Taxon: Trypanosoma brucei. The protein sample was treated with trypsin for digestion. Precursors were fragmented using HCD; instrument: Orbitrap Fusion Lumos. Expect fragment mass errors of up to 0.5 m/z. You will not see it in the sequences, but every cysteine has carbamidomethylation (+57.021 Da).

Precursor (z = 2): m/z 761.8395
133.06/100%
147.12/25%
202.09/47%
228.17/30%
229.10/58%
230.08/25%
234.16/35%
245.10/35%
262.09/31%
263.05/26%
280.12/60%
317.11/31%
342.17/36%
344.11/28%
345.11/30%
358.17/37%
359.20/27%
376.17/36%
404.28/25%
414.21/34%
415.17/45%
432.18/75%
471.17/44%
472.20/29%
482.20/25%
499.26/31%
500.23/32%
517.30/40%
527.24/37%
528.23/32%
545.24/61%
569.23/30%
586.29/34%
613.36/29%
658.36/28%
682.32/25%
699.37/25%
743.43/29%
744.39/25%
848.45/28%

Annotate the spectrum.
[(133.06, "y1"), (432.18, "b4"), (545.24, "b5"), (280.12, "y2"), (202.09, "b2"), (527.24, "b5-H2O"), (376.17, "y3-H2O"), (414.21, "b4-H2O"), (317.11, "b3"), (262.09, "y2-H2O"), (658.36, "b6")]

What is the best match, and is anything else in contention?
SNDDLLDELNNFN
P(correct): 99%

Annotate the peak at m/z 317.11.
Peak at m/z 317.11, assigned b3: the first 3 residues (SND), charge 1+.

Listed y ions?
y1 and y2.

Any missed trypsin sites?
The peptide contains none.

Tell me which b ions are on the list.
b2, b3, b4, b5 and b6.